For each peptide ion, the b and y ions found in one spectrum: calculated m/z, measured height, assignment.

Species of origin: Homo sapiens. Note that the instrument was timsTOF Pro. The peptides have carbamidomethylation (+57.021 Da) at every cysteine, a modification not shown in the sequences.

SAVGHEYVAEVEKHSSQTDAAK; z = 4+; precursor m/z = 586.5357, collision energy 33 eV
289.187/42.1 y3
452.225/37.6 b5
472.725/88.0 y9²⁺
581.268/69.2 b6
601.294/100.0 y11²⁺
633.320/58.6 y6
650.828/75.2 y12²⁺
715.350/66.9 y13²⁺
744.331/36.1 b7
750.868/77.4 y14²⁺
800.402/66.2 y15²⁺
807.384/20.3 y8
843.400/7.5 b8
944.443/52.6 y9
1201.581/39.8 y11

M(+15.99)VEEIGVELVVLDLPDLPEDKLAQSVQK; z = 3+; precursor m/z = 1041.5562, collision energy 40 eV
275.171/57.3 y2
376.154/82.5 b3
505.196/51.0 b4
618.280/100.0 b5
621.838/47.6 y11²⁺
660.367/53.1 y6
675.302/79.0 b6
678.380/72.7 y12²⁺
774.370/39.2 b7
898.475/77.6 y16²⁺
955.017/73.4 y17²⁺
1004.552/34.3 y18²⁺
1110.628/36.4 y20²⁺
1115.565/71.3 b10
1175.149/41.3 y21²⁺
1224.683/81.8 y22²⁺
1253.194/12.6 y23²⁺
1309.736/43.4 y24²⁺

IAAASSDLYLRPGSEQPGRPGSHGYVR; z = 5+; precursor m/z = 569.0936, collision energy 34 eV
494.272/92.7 y4
591.810/66.4 y11²⁺
840.914/100.0 y16²⁺
872.437/39.1 y8
1057.038/63.6 y19²⁺

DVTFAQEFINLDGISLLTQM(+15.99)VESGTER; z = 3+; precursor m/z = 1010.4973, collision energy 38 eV
462.231/47.8 y4
534.256/75.7 b5
549.263/59.6 y5
577.261/100.0 y10²⁺
633.803/76.5 y11²⁺
662.314/53.7 b6
791.357/61.0 b7
938.425/47.1 b8
989.991/63.2 y18²⁺
1052.468/6.6 y9
1284.136/6.6 y23²⁺

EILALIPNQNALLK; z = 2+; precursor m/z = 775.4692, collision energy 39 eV
243.134/74.9 b2
356.218/40.0 b3
373.281/40.6 y3
427.255/50.9 b4
540.339/49.7 b5
653.423/36.6 b6
686.420/45.7 y6
897.515/100.0 y8
1010.599/26.3 y9
1123.683/37.1 y10
1194.720/73.7 y11
1307.805/44.6 y12

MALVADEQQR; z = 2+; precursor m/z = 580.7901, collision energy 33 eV
203.085/18.0 b2
316.169/17.8 b3
415.237/19.3 b4
560.279/14.1 y4
675.306/19.7 y5
746.343/100.0 y6
845.411/21.9 y7
958.495/21.9 y8
1029.532/10.8 y9

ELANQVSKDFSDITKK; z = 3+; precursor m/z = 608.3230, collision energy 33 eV
243.134/6.4 b2
275.208/49.0 y2
376.255/41.4 y3
489.340/52.9 y4
584.814/63.7 y10²⁺
604.366/35.7 y5
634.348/62.4 y11²⁺
691.398/47.1 y6
698.378/60.5 y12²⁺
755.399/40.1 y13²⁺
790.918/100.0 y14²⁺
838.467/26.8 y7
953.494/36.3 y8
985.495/31.2 b9
1081.589/41.4 y9
1168.621/17.8 y10

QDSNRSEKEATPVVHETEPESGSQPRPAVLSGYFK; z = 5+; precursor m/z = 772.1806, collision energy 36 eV
473.223/29.2 b8²⁺
537.744/42.6 b9²⁺
573.263/69.7 b10²⁺
617.851/56.4 y11²⁺
623.787/64.4 b11²⁺
688.301/20.7 b6
714.382/50.5 y6
771.381/100.0 b14²⁺
797.423/76.1 y15²⁺
817.344/5.9 b7
839.911/67.5 b15²⁺
910.471/44.1 y17²⁺
1025.516/48.9 y19²⁺
1090.037/43.1 y20²⁺

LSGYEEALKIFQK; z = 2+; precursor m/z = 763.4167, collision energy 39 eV
421.208/45.3 b4
422.240/100.0 y3
535.324/28.9 y4
550.251/42.8 b5
663.419/59.1 y5
750.330/30.2 b7
776.503/40.3 y6
847.540/32.7 y7
863.415/13.2 b8
976.583/27.1 y8
991.509/5.7 b9
1105.625/61.6 y9
1251.662/5.7 b11
1325.710/30.2 y11
1379.721/15.1 b12

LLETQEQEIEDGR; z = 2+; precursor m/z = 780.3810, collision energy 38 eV
227.175/41.8 b2
347.167/69.5 y3
356.218/68.8 b3
457.266/37.6 b4
476.210/72.4 y4
585.324/7.8 b5
589.294/27.0 y5
714.367/40.4 b6
718.337/34.7 y6
842.425/19.2 b7
846.395/32.6 y7
975.438/47.5 y8
1084.552/46.8 b9
1103.496/100.0 y9
1204.544/12.8 y10
1213.595/41.8 b10
1333.587/38.3 y11

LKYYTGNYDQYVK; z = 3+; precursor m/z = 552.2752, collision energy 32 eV
408.200/47.7 y6²⁺
409.245/93.0 y3
537.303/57.0 y4
568.313/89.6 b4
652.330/74.4 y5
726.382/69.8 b6
815.393/61.6 y6
840.425/100.0 b7
929.436/54.6 y7

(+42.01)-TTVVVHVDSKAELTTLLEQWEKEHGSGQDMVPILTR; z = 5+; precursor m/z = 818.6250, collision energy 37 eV
276.167/30.3 y2
300.197/70.8 y5²⁺
344.182/29.9 b3
349.732/52.2 y6²⁺
389.251/23.0 y3
443.250/35.0 b4
502.335/34.7 y4
542.318/49.3 b5
590.322/26.6 b11²⁺
599.388/100.0 y5
654.843/43.4 b12²⁺
679.377/29.9 b6
698.456/45.6 y6
711.385/9.1 b13²⁺
761.909/28.8 b14²⁺
770.383/52.9 y14²⁺
778.446/18.2 b7
812.433/51.8 b15²⁺
829.496/34.3 y7
868.975/31.8 b16²⁺
893.473/17.2 b8
898.952/30.3 y16²⁺
925.517/31.4 b17²⁺
944.523/27.4 y8
990.038/36.9 b18²⁺
991.991/9.1 y17²⁺
1054.068/33.9 b19²⁺
1056.021/26.6 y18²⁺
1177.084/24.5 y20²⁺
1211.629/24.1 b21²⁺
1284.150/44.5 y22²⁺

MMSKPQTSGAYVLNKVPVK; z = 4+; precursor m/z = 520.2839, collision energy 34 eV
246.181/100.0 y2
343.234/44.1 y3
570.397/58.1 y5
641.302/15.4 b12²⁺
684.440/78.3 y6
754.865/6.3 b14²⁺
797.524/44.8 y7
804.374/57.3 b7
891.406/23.1 b8
948.428/28.7 b9
1187.715/42.0 y11